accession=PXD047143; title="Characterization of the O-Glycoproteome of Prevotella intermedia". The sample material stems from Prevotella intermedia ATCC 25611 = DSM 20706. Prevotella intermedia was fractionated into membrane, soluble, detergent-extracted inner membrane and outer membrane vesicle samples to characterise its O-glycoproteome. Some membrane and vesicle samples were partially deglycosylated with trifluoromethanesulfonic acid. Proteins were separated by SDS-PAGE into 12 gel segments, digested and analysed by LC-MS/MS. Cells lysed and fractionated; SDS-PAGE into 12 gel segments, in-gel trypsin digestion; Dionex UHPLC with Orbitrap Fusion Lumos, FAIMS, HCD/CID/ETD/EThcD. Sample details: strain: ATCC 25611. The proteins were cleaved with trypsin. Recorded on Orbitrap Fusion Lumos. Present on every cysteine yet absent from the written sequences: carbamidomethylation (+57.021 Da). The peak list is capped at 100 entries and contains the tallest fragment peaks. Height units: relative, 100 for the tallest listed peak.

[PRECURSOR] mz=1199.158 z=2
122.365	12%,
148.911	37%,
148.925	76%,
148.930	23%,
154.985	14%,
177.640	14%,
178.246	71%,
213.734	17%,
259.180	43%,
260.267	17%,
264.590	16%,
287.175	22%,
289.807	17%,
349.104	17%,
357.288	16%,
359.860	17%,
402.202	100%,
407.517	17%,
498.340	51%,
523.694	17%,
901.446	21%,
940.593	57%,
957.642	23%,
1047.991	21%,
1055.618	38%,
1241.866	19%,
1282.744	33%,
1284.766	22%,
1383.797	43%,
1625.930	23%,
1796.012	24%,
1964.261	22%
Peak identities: y4 at 498.340; y8 at 940.593; y9 +D at 1055.618; y11 +NI at 1282.744; y12 +T at 1383.797; y16 at 1796.012; b2 +(+26)-FL at 287.175; b3 +D at 402.202; b8 at 901.446; a2 at 259.180
ID: (+26)-FLDLSGNQLTNIDLSKNPLLR (0.30)
Neutral mass: 2396.301 Da